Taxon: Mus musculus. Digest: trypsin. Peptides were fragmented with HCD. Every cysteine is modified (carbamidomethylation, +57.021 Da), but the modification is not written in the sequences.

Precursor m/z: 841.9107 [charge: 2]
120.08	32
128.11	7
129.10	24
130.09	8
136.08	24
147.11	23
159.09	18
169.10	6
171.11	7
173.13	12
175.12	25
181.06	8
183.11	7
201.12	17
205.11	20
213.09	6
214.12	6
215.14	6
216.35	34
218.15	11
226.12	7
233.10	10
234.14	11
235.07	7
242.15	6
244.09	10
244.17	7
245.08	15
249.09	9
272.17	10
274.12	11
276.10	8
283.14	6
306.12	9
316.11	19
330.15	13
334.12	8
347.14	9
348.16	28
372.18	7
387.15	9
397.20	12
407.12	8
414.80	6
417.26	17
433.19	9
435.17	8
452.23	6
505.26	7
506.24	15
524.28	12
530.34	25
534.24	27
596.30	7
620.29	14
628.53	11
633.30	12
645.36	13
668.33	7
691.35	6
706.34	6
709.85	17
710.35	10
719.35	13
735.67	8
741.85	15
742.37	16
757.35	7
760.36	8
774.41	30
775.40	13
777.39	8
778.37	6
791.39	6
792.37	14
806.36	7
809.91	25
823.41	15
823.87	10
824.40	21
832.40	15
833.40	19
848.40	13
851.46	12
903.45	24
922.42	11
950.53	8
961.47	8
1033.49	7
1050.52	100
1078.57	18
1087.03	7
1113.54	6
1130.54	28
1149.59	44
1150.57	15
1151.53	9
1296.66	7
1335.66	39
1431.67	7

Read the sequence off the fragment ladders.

Precursor neutral mass is 1681.807 Da (m/z 841.9107, charge state 2+).

y series, C-terminal residue first, counted from water plus a proton (19.018):
y1 147.11: +128.09 = K
y ion 417.26: +270.15 = maybe N + R; order not shown
y ion 530.34: +113.08 = L/I
y ion 645.36: +115.02 = D
y ion 774.41: +129.05 = E
y ion 903.45: +129.04 = E
y ion 1050.52: +147.07 = F
y ion 1149.59: +99.07 = V
y ion 1335.66: +186.07 = W
Subtract the last y ion from the whole peptide (MH+): 347.15 = a gap, left open

b ladder (N-terminus first), start = proton (1.007):
b2 201.12: +200.11 = maybe L/I + S, or T + V; order not shown
b3 348.16: +147.04 = M(+15.99)
b4 534.24: +186.08 = W
b5 633.30: +99.06 = V

That gives [gap 200.11]M[+15.9949]WVFEEDL[gap 270.15]K; these steps do not settle the rest. Each L may be isoleucine.

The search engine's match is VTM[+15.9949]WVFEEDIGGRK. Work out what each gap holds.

200.11 = VT (calculated 200.116)
270.15 = GGR (calculated 270.144)
The peptide's calculated mass is 1681.813 Da.

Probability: 0.99
Fragment assignments: y9 (1050.52), y10 (1149.59), y11 (1335.66), immonium F (120.08), y7 (774.41), b3 (348.16), b4 (534.24), y5 (530.34), p-64(2+) (809.91), y1-18 (129.10), y8 (903.45), y1 (147.11), p-17(2+) (833.40), immonium W (159.09), y4 (417.26), y12-64(2+) (709.85), b2 (201.12), int. ED (245.08), a4 (506.24), y12(2+) (741.85), y13(2+) (792.37), b3-18 (330.15), y6 (645.36), b5 (633.30), a2 (173.13), int. M[+15.9949]WV (433.19), int. M[+15.9949]W-28 (306.12), int. TM[+15.9949] (249.09), b13-17(2+) (760.36), int. TM[+15.9949]W (435.17), y1-17 (130.09), int. M[+15.9949]W (334.12), int. IG (171.11), y9-17 (1033.49), y11(2+) (668.33), b2-18 (183.11), y8(2+) (452.23)